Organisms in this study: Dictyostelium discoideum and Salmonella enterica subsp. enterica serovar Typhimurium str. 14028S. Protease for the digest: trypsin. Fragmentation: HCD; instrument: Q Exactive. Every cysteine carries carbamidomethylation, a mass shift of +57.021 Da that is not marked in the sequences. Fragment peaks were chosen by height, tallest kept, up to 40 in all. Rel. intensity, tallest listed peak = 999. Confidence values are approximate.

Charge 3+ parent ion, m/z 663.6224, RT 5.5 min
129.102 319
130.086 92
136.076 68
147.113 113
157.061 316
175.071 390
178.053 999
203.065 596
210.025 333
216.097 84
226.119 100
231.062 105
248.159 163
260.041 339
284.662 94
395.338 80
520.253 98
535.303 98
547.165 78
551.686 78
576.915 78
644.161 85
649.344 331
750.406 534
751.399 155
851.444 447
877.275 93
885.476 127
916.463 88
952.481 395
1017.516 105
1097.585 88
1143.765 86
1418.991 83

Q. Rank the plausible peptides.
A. SDDDNNSTSTTTTNTSVTK 0.99

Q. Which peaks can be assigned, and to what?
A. 129.102: y1-H2O, 130.086: y1-NH3, 147.113: y1, 175.071: a2, 203.065: b2, 216.097: internal TN, 231.062: internal DD, 248.159: y2, 535.303: y5, 547.165: b5, 649.344: y6, 750.406: y7, 851.444: y8, 952.481: y9

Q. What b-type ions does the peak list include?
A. b2 and b5.

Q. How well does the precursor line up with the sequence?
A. The expected m/z is 663.6224, making the error 0.0 ppm.